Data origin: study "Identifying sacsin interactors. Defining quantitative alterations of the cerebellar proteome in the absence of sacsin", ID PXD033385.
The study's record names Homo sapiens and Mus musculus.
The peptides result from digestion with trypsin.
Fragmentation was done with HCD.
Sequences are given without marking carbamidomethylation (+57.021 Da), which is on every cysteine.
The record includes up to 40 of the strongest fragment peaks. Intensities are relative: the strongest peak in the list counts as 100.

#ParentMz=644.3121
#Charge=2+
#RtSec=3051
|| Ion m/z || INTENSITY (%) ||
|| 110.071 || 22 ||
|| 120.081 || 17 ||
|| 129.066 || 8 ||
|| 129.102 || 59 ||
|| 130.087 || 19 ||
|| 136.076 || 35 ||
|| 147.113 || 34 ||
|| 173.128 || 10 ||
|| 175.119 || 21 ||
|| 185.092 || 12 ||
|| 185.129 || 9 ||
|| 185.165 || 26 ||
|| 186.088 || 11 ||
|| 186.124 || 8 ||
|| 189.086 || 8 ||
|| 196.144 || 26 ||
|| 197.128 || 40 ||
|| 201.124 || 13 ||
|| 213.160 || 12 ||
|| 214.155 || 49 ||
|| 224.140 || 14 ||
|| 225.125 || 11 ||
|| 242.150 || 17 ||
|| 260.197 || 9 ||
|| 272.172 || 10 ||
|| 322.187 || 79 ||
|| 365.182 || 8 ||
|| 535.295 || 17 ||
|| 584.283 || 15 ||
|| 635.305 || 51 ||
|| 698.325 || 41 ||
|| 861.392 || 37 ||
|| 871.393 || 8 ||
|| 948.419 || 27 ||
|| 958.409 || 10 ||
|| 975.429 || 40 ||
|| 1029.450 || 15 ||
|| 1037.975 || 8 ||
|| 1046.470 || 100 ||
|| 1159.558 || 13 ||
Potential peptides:
#1 QLANYNFDFR: 0.99
Modifications: none | Calculated monoisotopic mass: 1286.6044 Da | Error: +4.1 ppm | Measured neutral mass: 1286.610 Da | Residues the ladder does not order: F7-D8
Peak identities: 175.119 = y1, 322.187 = y2, 584.283 = y4, 698.325 = y5, 861.392 = y6, 975.429 = y7, 1046.470 = y8, 1159.558 = y9, 242.150 = b2, 958.409 = y7-NH3, 1029.450 = y8-NH3, 224.140 = b2-H2O, 225.125 = b2-NH3, 948.419 = b8-H2O, 214.155 = a2, 635.305 = parent-H2O++, 185.129 = int. LA, 186.088 = int. AN, 120.081 = Imm-F, 136.076 = Imm-Y